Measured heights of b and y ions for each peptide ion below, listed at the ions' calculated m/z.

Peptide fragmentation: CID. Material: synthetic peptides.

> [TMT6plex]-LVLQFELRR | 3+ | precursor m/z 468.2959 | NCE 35
175.119	340	y1
222.656	539	y3++
287.177	60	y4++
331.220	50	y2
343.254	130	b1
360.711	190	y5++
424.741	80	y6++
442.323	639	b2
444.304	140	y3
481.283	70	y7++
530.817	170	y8++
555.407	509	b3
573.347	110	y4
614.884	999	b8++
683.465	350	b4
720.415	110	y5
830.534	60	b5
959.576	210	b6
961.558	40	y7
1072.660	30	b7

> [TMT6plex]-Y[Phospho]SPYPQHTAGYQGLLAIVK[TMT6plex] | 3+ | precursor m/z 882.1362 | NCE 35
376.276	380	y1
386.778	10	y5++
443.320	20	y6++
473.200	130	b1
475.344	380	y2
560.232	80	b2
588.428	470	y3
591.763	100	b7++
617.392	20	y9++
642.287	120	b8++
645.903	40	y10++
657.285	50	b3
659.465	619	y4
677.805	110	b9++
681.421	10	y11++
706.316	180	b10++
731.945	30	y12++
772.549	450	y5
787.848	150	b11++
800.475	240	y13++
820.348	999	b4
851.877	460	b12++
864.504	430	y14++
885.633	10	y6
913.030	629	y15++
917.401	20	b5
936.930	659	b14++
942.655	330	y7
993.472	939	b15++
994.562	180	y16++
1028.990	500	b16++
1043.088	40	y17++
1045.459	210	b6
1070.714	190	y8
1085.532	559	b17++
1086.604	200	y18++
1135.066	170	b18++
1182.518	100	b7
1233.777	80	y9
1283.566	10	b8
1290.798	300	y10
1354.603	20	b9
1361.835	100	y11
1411.625	10	b10
1462.883	90	y12
1574.688	20	b11

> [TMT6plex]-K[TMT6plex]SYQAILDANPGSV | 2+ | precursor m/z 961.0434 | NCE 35
359.193	90	y4
473.235	20	y5
544.273	10	y6
587.428	20	b1
631.897	80	b7++
674.460	20	b2
689.411	589	b8++
724.929	200	b9++
772.384	40	y8
781.951	999	b10++
830.477	70	b11++
837.523	40	b3
858.988	130	b12++
885.468	20	y9
902.504	180	b13++
965.582	20	b4
1036.619	40	b5
1149.703	90	b6
1262.787	70	b7
1377.814	70	b8
1448.851	60	b9
1562.894	140	b10

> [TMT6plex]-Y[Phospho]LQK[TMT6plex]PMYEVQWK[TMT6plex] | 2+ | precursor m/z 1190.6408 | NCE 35
376.276	80	y1
473.200	60	b1
562.355	200	y2
586.284	30	b2
690.414	160	y3
714.343	110	b3
731.882	90	b7++
789.482	180	y4
796.403	30	b8++
833.973	40	y9++
845.938	40	b9++
898.003	30	y10++
909.967	90	b10++
918.525	150	y5
954.544	150	y11++
1003.007	160	b11++
1071.600	689	b4
1081.588	120	y6
1212.628	30	y7
1299.694	70	b6
1309.681	999	y8
1462.757	70	b7
1591.800	150	b8
1666.939	120	y9
1690.868	120	b9
1794.998	30	y10
1818.927	90	b10
1908.082	50	y11

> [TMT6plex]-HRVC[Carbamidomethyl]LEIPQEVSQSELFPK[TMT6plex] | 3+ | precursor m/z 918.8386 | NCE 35
376.276	404	y1
431.765	24	y5++
448.260	24	b5++
473.328	999	y2
475.281	71	y6++
512.782	238	b6++
523.330	48	b2
569.324	190	b7++
617.850	166	b8++
620.397	380	y3
622.399	71	b3
632.361	48	y9++
681.879	71	b9++
696.882	48	y10++
733.481	500	y4
746.401	714	b10++
782.429	95	b4
795.935	690	b11++
809.438	214	y12++
839.451	214	b12++
862.524	262	y5
865.980	309	y13++
895.513	262	b5
903.480	285	b13++
930.501	24	y14++
946.996	143	b14++
949.556	309	y6
1011.517	809	b15++
1024.556	214	b6
1068.059	428	b16++
1077.614	119	y7
1137.640	523	b7
1141.594	951	b17++
1164.646	262	y8
1190.120	71	b18++
1194.643	48	y18++
1234.693	48	b8
1263.715	190	y9
1362.751	48	b9
1392.757	48	y10
1491.794	24	b10
1590.862	48	b11
1617.869	71	y12

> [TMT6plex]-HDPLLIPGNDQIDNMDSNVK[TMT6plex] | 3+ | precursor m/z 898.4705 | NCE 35
346.700	20	b4++
367.229	30	b1
376.276	200	y1
403.242	70	b5++
459.784	40	b6++
475.344	50	y2
482.256	90	b2
508.311	10	b7++
579.309	10	b3
589.387	50	y3
593.843	20	b9++
651.356	10	b10++
676.419	160	y4
692.393	90	b4
696.853	10	y10++
715.385	110	b11++
771.927	120	b12++
791.446	200	y5
805.477	330	b5
829.441	120	b13++
839.899	20	y13++
886.462	160	b14++
888.425	819	y14++
918.561	999	b6
922.487	90	y6
944.967	150	y15++
951.983	160	b15++
1009.496	160	b16++
1036.529	110	y7
1053.012	80	b17++
1072.635	60	b8
1106.578	50	y18++
1110.034	90	b18++
1151.556	180	y8
1159.568	240	b19++
1264.641	40	y9
1301.705	40	b10
1392.699	30	y10
1542.848	10	b12
1775.843	50	y14

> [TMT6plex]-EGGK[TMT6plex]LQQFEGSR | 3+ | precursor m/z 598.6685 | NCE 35
175.119	32	y1
319.172	274	y3
359.213	97	b1
416.234	161	b2
448.215	32	y4
472.302	177	b5++
473.256	32	b3
536.332	354	b6++
600.361	32	b7++
661.375	16	y9++
673.895	338	b8++
689.886	32	y10++
718.396	451	y11++
723.342	64	y6
738.417	999	b9++
766.927	210	b10++
810.443	338	b11++
851.401	48	y7
964.485	32	y8
1321.743	16	y9

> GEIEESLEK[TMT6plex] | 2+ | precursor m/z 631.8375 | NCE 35
300.155	40	b3
376.276	639	y1
417.742	10	y5++
429.198	100	b4
482.263	80	y6++
505.318	999	y2
538.805	120	y7++
558.241	170	b5
603.327	60	y8++
618.402	260	y3
645.273	90	b6
705.434	350	y4
758.357	380	b7
834.477	180	y5
887.399	280	b8
963.520	100	y6

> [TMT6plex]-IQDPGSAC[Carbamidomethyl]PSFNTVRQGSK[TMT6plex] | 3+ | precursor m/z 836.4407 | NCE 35
343.254	73	b1
376.276	18	y1
471.313	73	b2
520.329	36	y3
586.340	944	b3
648.388	36	y4
725.404	109	y11++
804.489	54	y5
805.420	73	y12++
840.938	18	y13++
884.454	36	y14++
898.483	36	b7
912.965	36	y15++
930.467	36	b15++
961.491	999	y16++
1019.005	54	y17++
1058.514	54	b8
1083.034	91	y18++
1449.801	36	y11
1767.901	36	y14

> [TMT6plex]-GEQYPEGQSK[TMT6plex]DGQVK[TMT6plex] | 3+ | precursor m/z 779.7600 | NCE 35
287.192	42	b1
376.276	149	y1
388.229	128	y5++
416.234	276	b2
475.344	42	y2
544.293	128	b3
566.858	42	y6++
603.403	64	y3
610.374	128	y7++
660.424	574	y4
674.403	42	y8++
702.914	468	y9++
707.356	340	b4
767.435	64	y10++
804.409	85	b5
815.962	510	y11++
839.428	999	b11++
867.939	42	b12++
897.494	106	y12++
931.968	106	b13++
933.452	170	b6
961.523	128	y13++
981.502	64	b14++
990.473	64	b7
1026.044	42	y14++
1118.532	42	b8
1219.741	21	y7
1404.821	42	y9